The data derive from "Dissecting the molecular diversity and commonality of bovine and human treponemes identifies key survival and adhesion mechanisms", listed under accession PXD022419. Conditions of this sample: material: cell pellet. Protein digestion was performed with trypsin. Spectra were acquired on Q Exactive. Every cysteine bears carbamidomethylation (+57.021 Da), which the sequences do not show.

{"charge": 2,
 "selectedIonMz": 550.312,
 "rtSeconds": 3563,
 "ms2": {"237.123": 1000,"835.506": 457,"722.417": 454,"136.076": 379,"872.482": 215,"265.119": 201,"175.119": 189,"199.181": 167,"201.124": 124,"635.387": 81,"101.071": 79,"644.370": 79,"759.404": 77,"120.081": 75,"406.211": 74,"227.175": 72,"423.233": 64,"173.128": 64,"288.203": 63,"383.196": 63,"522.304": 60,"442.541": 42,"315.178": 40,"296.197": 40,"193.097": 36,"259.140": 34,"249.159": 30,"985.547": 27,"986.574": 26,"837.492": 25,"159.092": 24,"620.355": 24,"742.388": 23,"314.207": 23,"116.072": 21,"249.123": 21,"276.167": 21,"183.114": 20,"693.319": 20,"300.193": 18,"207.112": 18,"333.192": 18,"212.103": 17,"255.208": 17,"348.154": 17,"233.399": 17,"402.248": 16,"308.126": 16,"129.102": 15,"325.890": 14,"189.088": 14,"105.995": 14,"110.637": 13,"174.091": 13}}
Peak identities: y1 (175.119); y2 (276.167); y3 (423.233); y4 (522.304); y5 (635.387); y6 (722.417); y7 (835.506); b2 (265.119); y2-NH3 (259.140); y3-NH3 (406.211); a2 (237.123); internal IS-CO (173.128); internal IS-H2O (183.114); internal IS (201.124); internal FT (249.123); internal ISL-H2O (296.197); internal SLV (300.193); internal ISL (314.207); imm(F) (120.081); imm(Y) (136.076)
Proposed peptide: TYISLVFTR
How sure: almost certain
Modified residues: none
Elemental formula: C52H82N12O14
Theoretical neutral mass: 1098.6073 Da
Cleavages seen: 7 of 8
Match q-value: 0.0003
Protein: Signal peptidase I (HMPREF9195_00107, A0AA87NSA9)
Precursor neutral mass: 1098.609 Da